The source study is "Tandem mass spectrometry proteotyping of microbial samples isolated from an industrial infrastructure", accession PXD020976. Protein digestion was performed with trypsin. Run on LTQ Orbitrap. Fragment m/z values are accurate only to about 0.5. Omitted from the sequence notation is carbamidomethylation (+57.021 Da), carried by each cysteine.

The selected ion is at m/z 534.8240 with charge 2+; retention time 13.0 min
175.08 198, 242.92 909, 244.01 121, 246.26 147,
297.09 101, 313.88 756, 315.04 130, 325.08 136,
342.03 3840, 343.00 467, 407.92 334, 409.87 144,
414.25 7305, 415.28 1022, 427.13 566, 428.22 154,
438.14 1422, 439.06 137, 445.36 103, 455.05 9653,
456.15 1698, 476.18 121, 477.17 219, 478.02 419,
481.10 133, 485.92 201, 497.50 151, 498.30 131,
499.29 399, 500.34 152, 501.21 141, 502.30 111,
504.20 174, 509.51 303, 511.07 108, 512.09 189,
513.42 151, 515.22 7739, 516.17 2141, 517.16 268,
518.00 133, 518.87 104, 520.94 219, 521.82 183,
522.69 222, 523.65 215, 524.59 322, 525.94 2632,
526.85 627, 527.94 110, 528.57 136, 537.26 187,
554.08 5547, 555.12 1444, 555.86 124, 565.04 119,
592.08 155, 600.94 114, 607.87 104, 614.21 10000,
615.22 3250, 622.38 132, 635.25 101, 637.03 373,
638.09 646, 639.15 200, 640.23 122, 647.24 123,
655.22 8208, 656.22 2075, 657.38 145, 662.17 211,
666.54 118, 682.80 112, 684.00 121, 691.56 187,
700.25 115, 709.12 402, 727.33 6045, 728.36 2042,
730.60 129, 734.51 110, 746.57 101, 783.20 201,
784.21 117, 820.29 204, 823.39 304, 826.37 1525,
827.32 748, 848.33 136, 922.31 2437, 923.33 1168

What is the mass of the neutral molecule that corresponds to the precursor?
First m/z − 1.00728, then × 2: 1067.633 Da.

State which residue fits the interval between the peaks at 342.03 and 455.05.
The distance between the peaks is 113.02, which fits the residue mass of leucine or isoleucine (L/I), 113.08.

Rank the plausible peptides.
GGQVIVTPAVK (firm)

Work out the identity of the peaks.
414.25 y4, 515.22 y5, 614.21 y6, 727.33 y7, 826.37 y8, 242.92 b3, 342.03 b4, 455.05 b5, 554.08 b6, 655.22 b7, 823.39 b9, 922.31 b10, 438.14 b5-NH3, 427.13 a5, 525.94 precursor-H2O++, 415.28 y4 M+1, 439.06 b5-NH3 M+1, 456.15 b5 M+1, 516.17 y5 M+1, 555.12 b6 M+1, 615.22 y6 M+1, 656.22 b7 M+1, 728.36 y7 M+1, 827.32 y8 M+1, 923.33 b10 M+1